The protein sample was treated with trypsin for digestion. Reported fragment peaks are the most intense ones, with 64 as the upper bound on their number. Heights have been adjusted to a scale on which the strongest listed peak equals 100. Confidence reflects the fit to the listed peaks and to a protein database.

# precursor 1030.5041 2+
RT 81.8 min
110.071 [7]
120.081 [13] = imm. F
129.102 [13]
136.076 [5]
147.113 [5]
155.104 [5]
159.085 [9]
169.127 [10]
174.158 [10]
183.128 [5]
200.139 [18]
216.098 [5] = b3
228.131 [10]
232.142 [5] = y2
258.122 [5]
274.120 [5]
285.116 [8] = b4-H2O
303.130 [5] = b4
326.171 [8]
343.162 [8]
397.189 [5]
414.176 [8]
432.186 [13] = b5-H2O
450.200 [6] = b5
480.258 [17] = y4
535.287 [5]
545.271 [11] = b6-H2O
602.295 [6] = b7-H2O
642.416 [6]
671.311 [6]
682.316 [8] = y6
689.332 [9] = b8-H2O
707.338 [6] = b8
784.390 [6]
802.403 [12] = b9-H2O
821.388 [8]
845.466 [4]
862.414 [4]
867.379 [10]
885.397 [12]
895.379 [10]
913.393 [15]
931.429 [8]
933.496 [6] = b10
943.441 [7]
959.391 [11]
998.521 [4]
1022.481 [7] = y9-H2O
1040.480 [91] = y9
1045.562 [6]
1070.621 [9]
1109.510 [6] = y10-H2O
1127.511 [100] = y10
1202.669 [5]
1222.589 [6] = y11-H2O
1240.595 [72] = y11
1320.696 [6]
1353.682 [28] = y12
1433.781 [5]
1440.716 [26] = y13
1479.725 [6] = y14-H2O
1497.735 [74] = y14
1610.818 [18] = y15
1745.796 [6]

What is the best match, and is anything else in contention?
1. SAGSFLGSLLSPNFSDTFGR (confident, 99%)

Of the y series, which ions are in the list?
y2, y4, y6, y9, y10, y11, y12, y13, y14 and y15.

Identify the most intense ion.
The annotation at m/z 1127.511 is y10, which stands for the last 10 residues (SPNFSDTFGR), charge 1+.